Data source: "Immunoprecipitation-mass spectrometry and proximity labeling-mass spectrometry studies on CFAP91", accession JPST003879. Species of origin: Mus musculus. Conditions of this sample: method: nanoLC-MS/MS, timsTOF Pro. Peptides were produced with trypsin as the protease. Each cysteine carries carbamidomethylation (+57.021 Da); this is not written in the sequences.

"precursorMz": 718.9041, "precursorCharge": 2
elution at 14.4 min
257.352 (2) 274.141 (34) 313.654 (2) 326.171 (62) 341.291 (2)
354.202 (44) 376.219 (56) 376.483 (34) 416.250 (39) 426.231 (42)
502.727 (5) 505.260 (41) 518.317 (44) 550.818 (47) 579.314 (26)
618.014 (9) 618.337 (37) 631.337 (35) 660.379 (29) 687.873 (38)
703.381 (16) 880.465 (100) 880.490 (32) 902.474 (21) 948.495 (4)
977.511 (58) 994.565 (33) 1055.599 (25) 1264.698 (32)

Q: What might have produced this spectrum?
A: {"TATGLLYVIETQK": 0.99}

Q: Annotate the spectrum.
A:
274.141: b3+
376.219: y3+
426.231: b5-H2O+
505.260: y4+
618.337: y5+
880.465: y7+
1264.698: y11+

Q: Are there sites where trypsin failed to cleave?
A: None were missed.

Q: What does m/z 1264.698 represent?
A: The ion y11+ accounts for m/z 1264.698: the last 11 residues (TGLLYVIETQK), charge 1+.